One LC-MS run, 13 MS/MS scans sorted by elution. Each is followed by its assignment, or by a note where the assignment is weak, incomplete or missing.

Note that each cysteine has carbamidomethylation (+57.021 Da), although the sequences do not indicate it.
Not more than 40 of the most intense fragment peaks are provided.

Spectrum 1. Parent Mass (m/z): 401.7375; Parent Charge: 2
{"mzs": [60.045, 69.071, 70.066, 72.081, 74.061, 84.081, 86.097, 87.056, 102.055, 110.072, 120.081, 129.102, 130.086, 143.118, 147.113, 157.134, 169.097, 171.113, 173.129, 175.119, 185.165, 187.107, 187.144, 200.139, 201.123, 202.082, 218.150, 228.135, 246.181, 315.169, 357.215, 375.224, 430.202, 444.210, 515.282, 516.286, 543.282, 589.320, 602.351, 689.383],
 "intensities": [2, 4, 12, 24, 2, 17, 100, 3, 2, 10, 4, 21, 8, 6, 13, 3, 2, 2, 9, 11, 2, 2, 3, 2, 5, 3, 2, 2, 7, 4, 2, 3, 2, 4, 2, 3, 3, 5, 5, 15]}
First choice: ISNIEVK
Reliability: high, 90%
Calculated mass: 801.4596 Da | Intensity explained: 76% | Neutral mass: 801.460 Da
Peak labels: 147.113 -> y1 | 246.181 -> y2 | 375.224 -> y3 | 602.351 -> y5 | 689.383 -> y6 | 201.123 -> b2 | 315.169 -> b3 | 129.102 -> y1-H2O | 130.086 -> y1-NH3 | 357.215 -> y3-H2O | 173.129 -> a2 | 200.139 -> internal NI-CO | 202.082 -> internal SN | 228.135 -> internal NI | 444.210 -> internal SNIE | 60.045 -> imm S | 72.081 -> imm V | 84.081 -> imm K-NH3 | 86.097 -> imm L/I | 87.056 -> imm N | 102.055 -> imm E

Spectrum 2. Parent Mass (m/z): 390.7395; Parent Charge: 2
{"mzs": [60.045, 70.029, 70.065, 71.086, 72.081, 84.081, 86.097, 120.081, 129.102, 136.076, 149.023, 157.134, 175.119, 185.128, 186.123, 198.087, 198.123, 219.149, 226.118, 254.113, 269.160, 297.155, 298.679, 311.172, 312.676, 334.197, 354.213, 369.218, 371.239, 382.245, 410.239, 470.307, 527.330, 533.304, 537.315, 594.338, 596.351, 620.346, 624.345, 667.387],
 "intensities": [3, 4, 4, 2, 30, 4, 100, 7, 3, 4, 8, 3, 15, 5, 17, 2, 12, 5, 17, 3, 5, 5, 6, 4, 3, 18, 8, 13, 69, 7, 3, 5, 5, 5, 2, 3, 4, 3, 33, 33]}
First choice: GGPVVVPR
Reliability: very low, 30%
Neutral mass: 779.464 Da
Peak labels: 175.119 -> y1 | 371.239 -> y3 | 470.307 -> y4 | 311.172 -> b4 | 410.239 -> b5 | 354.213 -> y3-NH3 | 382.245 -> a5 | 70.065 -> imm P | 72.081 -> imm V

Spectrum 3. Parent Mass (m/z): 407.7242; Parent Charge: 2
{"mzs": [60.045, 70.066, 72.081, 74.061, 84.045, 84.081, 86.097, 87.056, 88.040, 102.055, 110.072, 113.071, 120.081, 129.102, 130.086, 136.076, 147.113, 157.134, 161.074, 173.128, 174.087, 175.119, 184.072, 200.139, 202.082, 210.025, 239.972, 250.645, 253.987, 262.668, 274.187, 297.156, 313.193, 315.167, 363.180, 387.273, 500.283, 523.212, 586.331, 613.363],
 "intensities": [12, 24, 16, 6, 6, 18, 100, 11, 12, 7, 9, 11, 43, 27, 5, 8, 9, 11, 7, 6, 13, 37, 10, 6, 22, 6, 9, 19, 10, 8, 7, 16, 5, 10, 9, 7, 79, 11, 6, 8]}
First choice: no peptide assigned
Neutral mass: 813.434 Da

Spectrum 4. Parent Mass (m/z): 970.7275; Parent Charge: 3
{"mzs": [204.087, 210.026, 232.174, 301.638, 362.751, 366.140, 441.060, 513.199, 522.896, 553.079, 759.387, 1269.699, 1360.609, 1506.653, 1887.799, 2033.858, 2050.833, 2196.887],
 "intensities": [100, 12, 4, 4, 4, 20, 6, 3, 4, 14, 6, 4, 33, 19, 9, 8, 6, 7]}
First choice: unidentified
Neutral mass: 2909.161 Da

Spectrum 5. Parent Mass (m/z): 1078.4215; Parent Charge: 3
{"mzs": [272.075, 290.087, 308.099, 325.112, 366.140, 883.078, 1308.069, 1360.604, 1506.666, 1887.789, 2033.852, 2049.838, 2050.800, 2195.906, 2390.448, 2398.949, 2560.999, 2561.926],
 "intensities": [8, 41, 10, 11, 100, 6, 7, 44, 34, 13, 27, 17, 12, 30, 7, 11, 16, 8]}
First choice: unknown
Neutral mass: 3232.243 Da

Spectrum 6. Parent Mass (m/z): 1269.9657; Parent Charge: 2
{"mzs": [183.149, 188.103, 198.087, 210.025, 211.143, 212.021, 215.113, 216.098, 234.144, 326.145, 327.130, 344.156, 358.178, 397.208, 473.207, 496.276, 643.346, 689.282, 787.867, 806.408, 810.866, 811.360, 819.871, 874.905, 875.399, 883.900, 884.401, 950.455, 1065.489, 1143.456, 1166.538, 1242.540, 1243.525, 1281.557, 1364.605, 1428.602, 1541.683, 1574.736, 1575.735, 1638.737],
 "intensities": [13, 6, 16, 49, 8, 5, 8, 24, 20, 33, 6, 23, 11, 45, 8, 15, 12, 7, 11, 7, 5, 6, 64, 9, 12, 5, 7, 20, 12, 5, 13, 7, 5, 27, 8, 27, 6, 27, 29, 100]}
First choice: unknown
Neutral mass: 2537.917 Da

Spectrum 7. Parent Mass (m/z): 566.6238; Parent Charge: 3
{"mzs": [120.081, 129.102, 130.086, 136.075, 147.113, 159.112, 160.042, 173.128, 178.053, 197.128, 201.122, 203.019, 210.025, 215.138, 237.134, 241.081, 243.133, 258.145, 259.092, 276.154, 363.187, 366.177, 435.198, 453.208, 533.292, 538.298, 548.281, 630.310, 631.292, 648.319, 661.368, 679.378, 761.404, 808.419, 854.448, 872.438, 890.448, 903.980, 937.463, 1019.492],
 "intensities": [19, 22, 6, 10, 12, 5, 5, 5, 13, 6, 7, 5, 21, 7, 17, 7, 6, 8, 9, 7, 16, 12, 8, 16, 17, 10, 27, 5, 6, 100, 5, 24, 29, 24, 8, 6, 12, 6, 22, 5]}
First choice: AARAYDLAALNEYEK
Reliability: high, 85%
Calculated mass: 1696.8420 Da | Intensity explained: 44% | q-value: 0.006 | Protein's organism: Arabidopsis thaliana | Neutral mass: 1696.850 Da
Peak labels: 147.113 -> y1 | 276.154 -> y2 | 937.463 -> y8 | 533.292 -> b5 | 648.319 -> b6 | 761.404 -> b7 | 630.310 -> b12^2+ | 129.102 -> y1-H2O | 130.086 -> y1-NH3 | 258.145 -> y2-H2O | 631.292 -> b6-NH3 | 136.075 -> imm Y

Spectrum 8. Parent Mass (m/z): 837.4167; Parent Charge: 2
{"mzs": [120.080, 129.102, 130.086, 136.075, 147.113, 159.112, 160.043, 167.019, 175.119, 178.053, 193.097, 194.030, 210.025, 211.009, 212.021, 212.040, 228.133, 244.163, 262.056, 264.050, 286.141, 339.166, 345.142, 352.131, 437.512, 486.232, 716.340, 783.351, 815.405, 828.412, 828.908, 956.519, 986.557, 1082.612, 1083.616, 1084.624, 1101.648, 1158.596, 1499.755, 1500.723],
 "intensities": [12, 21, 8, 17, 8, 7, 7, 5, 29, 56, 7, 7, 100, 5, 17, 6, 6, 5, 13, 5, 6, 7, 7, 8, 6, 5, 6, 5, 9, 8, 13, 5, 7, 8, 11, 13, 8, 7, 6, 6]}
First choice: unassigned
Neutral mass: 1672.819 Da

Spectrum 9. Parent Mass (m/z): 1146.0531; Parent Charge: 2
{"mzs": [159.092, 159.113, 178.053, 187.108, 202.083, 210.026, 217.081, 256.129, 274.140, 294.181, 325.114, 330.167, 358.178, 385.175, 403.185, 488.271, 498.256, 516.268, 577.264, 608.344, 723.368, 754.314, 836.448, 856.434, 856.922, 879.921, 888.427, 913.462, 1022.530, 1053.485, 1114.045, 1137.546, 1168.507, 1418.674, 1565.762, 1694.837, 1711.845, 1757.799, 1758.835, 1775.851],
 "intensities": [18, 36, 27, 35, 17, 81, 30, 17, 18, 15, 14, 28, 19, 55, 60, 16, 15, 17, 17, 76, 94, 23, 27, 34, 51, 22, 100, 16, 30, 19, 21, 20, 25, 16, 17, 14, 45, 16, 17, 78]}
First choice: unassigned
Neutral mass: 2290.092 Da

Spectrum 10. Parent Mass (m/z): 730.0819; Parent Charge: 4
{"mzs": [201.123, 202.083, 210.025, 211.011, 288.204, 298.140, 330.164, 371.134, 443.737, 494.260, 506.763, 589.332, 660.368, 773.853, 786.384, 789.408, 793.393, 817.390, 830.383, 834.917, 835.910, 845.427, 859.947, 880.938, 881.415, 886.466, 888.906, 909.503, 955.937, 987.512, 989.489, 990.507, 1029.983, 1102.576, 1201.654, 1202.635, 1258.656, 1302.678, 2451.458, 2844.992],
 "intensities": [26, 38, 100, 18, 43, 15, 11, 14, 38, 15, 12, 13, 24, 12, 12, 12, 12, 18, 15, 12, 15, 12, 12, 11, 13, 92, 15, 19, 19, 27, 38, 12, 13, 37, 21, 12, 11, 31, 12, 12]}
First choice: none found
Neutral mass: 2916.298 Da

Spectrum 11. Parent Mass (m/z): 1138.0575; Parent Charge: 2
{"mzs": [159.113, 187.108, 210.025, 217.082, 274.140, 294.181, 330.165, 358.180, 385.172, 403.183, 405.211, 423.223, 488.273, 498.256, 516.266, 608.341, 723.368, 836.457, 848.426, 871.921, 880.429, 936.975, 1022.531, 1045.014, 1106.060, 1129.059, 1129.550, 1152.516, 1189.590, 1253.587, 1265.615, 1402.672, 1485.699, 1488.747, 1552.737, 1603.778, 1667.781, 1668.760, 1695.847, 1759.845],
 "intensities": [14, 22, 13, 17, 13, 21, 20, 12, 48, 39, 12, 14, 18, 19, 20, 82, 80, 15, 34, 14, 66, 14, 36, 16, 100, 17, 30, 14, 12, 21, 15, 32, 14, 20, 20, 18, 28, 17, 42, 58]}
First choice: none found
Neutral mass: 2274.100 Da

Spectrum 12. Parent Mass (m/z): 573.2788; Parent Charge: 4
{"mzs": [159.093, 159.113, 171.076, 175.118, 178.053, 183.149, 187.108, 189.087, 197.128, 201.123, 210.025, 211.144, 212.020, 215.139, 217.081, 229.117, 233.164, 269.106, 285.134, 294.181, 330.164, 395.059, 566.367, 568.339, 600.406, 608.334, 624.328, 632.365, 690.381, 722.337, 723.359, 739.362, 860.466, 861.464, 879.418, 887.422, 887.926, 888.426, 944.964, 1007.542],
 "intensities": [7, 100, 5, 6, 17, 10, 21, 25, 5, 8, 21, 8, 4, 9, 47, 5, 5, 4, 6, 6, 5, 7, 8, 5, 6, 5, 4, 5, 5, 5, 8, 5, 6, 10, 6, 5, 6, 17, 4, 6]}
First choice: no peptide assigned
Neutral mass: 2289.086 Da

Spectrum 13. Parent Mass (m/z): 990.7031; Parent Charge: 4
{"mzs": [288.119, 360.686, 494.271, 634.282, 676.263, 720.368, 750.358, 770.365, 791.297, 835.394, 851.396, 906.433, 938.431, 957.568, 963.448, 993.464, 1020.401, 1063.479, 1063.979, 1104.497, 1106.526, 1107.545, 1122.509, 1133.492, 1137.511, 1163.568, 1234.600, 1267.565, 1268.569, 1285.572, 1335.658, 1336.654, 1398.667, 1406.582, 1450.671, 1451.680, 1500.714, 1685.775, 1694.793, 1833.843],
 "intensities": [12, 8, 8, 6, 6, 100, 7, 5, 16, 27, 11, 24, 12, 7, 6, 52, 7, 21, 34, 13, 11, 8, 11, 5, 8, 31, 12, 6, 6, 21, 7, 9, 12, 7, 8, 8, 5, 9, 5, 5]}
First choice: unidentified
Neutral mass: 3958.783 Da

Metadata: This sample is of Arabidopsis thaliana origin. GFP-AGO1 was immunoprecipitated from Arabidopsis seedlings after 1 h heat stress at 37°C and its interacting proteins were identified by mass spectrometry. Enrichment was measured against Col-0 and GFP-only control IPs. GFP-trap magnetic IP from ground seedlings, on-bead trypsin digestion, nanoLC-MS/MS on Q Exactive Plus with EASY-nanoLC 1000; Mascot and Proline spectral counts. Sample conditions: material: seedlings, GFP immunoprecipitate. The protease used was trypsin. The instrument used was Q Exactive Plus.